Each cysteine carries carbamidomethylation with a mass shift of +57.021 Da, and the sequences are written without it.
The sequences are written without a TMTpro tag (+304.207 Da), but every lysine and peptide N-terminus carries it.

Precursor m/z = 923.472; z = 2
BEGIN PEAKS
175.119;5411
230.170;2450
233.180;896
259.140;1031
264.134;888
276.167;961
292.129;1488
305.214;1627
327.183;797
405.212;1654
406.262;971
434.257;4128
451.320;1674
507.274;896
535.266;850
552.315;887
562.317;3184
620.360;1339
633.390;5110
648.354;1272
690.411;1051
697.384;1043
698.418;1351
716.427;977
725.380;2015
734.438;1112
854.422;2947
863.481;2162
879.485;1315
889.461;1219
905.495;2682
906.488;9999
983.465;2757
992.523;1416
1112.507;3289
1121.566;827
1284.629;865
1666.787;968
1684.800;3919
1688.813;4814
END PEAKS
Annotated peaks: 451.32 (y1 +K), 633.39 (y3 +E[-18.0106]A), 734.44 (y4 +T), 863.48 (y5 +E), 992.52 (y6 +E), 1121.57 (y7 +E), 1284.63 (y8 +Y), 434.26 (b1 +E), 562.32 (b2 +Q), 725.38 (b3 +Y), 854.42 (b4 +E), 983.47 (b5 +E), 1112.51 (b6 +E), 716.43 (y4-H2O), 406.26 (a1), 697.38 (a3), 264.13 (int. QY-CO), 292.13 (int. QY), 305.21 (intact tag)
Peptide candidates:
* EQYEEETE[-18.0106]AK (0.80)
* EQYEEET[-18.0106]EAK (0.10)
These differ only in where the modification sits.

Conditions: The sample is from Homo sapiens. Proteolysis: trypsin. Recorded on Q Exactive HF-X. The peak lists were processed by MaxQuant, which moves fragments of known charge to their 1+ m/z.